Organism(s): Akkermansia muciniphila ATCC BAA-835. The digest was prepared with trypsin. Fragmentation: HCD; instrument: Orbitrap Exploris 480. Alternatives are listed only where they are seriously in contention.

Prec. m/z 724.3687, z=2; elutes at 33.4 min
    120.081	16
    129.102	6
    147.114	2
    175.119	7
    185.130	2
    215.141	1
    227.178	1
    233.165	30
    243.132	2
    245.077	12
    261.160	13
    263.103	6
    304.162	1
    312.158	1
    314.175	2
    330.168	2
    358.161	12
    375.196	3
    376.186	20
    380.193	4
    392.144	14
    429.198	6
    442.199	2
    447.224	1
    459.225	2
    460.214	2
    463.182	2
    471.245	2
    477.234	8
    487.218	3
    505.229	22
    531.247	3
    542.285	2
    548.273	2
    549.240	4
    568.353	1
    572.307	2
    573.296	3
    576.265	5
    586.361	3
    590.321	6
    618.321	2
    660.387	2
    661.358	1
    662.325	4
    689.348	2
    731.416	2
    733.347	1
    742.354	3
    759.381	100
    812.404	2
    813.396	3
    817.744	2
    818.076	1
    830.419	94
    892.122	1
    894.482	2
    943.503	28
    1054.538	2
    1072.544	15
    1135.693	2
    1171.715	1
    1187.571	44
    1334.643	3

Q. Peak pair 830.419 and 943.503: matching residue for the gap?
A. The two peaks differ by 113.084; this matches leucine or isoleucine (L/I), residue mass 113.084.

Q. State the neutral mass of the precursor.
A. 1446.723 Da. Working: subtract the proton mass 1.00728 from the m/z, then multiply by 2.

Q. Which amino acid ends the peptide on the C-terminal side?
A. That is arginine (R).

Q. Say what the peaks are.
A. 120.08: F immonium | 175.12: y1+ | 185.13: int(IA) | 233.17: a2+ | 243.13: int(EI) | 245.08: int(DE) | 261.16: b2+ | 263.10: int(FD) | 304.16: y2+ | 358.16: int(DEI) | 375.20: y3+ | 376.19: b3+ | 380.19: y6++ | 392.14: int(FDE) | 429.20: int(DEIA) | 477.23: a4+ | 487.22: b4-H2O+ | 505.23: b4+ | 549.24: y4+ | 661.36: a6+ | 662.33: y5+ | 689.35: b6+ | 742.35: y6-NH3+ | 759.38: y6+ | 812.40: y7-H2O+ | 813.40: y7-NH3+ | 830.42: y7+ | 943.50: y8+ | 1054.54: y9-H2O+ | 1072.54: y9+ | 1187.57: y10+ | 1334.64: y11+

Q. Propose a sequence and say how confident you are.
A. LFDEIAPLC[Propionamide]AER - fairly confident